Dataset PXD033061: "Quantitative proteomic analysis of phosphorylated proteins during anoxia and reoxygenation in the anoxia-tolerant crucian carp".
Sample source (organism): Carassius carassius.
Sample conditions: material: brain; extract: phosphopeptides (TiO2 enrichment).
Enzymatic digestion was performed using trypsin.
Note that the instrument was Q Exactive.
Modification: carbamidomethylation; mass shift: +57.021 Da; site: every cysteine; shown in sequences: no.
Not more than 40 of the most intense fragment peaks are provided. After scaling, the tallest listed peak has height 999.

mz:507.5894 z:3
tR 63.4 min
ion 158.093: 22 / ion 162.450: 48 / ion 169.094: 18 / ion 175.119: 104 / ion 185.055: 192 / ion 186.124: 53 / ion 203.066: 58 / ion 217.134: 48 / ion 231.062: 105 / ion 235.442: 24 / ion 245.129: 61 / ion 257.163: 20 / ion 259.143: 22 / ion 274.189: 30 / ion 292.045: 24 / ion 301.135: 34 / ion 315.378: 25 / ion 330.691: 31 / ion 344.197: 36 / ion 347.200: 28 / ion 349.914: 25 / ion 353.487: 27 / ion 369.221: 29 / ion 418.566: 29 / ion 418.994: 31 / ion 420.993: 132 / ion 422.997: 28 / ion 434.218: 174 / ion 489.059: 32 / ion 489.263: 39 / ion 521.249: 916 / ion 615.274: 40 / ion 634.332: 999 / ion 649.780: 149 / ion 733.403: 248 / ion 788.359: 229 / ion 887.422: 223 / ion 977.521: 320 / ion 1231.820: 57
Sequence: DDQGKPFVLSCVR (confidence 99%)
Calculated mass: 1519.7453 Da; Mass error: +0.7 ppm; Explained intensity: 79%; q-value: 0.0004; Neutral mass: 1519.746 Da; Residues whose order the peaks leave open: Q3-K5, P6-F7
Identified fragments: y1 = 175.12, y2 = 274.19, y3 = 434.22, y4 = 521.25, y5 = 634.33, y6 = 733.40, y8 = 977.52, y8(2+) = 489.26, b2 = 231.06, b7 = 788.36, b8 = 887.42, y1-17 = 158.09, y2-17 = 257.16, b11-18(2+) = 615.27, a2 = 203.07, internal GK = 186.12, internal PF-28 = 217.13, internal PF = 245.13, internal PFV = 344.20